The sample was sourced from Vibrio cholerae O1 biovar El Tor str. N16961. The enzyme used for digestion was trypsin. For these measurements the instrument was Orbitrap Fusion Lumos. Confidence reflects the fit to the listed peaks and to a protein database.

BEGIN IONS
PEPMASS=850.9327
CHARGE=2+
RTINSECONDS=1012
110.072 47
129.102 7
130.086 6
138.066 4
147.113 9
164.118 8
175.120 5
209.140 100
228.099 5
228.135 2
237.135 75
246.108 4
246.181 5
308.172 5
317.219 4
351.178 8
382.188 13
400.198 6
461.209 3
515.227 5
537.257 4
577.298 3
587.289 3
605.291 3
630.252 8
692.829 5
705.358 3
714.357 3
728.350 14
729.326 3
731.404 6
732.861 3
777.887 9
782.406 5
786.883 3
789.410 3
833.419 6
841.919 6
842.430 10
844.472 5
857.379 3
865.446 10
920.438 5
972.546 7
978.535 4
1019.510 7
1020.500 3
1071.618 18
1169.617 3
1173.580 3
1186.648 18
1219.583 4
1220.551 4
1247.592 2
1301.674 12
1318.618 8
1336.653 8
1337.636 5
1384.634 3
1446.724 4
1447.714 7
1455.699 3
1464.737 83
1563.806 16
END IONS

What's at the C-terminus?
Lysine (K).

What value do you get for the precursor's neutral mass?
In daltons, 1699.851, from (m/z − 1.00728) × 2.

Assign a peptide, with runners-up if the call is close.
HVYDDVQLREEAVK - 99%

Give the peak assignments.
imm H (110.072), y1-H2O (129.102), y1-NH3 (130.086), y1 (147.113), a2 (209.140), internal VQ (228.135), b2 (237.135), y2 (246.181), y3 (317.219), b3-H2O (382.188), b3 (400.198), b4 (515.227), b5 (630.252), b11(2+) (692.829), b12(2+) (728.350), b6 (729.326), y6 (731.404), b13(2+) (777.887), y13(2+) (782.406), p-H2O(2+) (841.919), p-NH3(2+) (842.430), b7 (857.379), y8 (972.546), y9 (1071.618), y10-NH3 (1169.617), y10 (1186.648), y11 (1301.674), b11 (1384.634), y12-H2O (1446.724), y12-NH3 (1447.714), b12 (1455.699), y12 (1464.737), y13 (1563.806)

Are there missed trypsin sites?
1 in total, after R9.

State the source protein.
Anaerobic ribonucleoside-triphosphate reductase (VC_A0511, Q9KM77), residues 506 to 519.